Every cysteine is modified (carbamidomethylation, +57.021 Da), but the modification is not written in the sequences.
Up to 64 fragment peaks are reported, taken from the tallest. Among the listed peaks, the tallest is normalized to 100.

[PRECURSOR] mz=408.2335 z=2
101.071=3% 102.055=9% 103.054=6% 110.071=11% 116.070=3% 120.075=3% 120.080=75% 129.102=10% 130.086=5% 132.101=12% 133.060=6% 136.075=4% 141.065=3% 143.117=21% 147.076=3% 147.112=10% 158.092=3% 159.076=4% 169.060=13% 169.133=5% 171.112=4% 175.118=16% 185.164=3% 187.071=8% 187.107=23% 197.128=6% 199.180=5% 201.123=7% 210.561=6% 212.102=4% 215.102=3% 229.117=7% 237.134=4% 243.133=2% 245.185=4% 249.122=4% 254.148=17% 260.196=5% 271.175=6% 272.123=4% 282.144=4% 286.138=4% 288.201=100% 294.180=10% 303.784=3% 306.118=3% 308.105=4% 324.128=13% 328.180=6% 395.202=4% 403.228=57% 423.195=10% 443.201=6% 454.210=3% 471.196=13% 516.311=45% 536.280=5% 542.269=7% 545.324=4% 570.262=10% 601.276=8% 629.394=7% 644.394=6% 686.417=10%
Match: EGILDLR
Estimated probability: 0.99
Close rivals: none in contention
Modified residues: none
Elemental formula: C35H62N10O12
Mass error: -3.0 ppm
Bonds covered: 6 of 6
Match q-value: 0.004
Interpreted peaks: a1+ at 102.06 | internal GI-CO at 143.12 | y1-NH3+ at 158.09 | a2+ at 159.08 | b2-H2O+ at 169.06 | internal GI at 171.11 | y1+ at 175.12 | b2+ at 187.07 | internal LD-CO at 201.12 | internal LD at 229.12 | y2-NH3+ at 271.18 | b3-H2O+ at 282.14 | y2+ at 288.20 | y3+ at 403.23 | y4+ at 516.31 | y5+ at 629.39 | y6+ at 686.42

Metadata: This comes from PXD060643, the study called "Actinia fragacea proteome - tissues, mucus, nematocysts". The analysed material came from Actinia fragacea. Sample details: extract: SDT buffer protein extract, trypsin digest. Proteolysis was carried out with trypsin. The mass spectrometer used was Q Exactive HF, with HCD as the fragmentation method.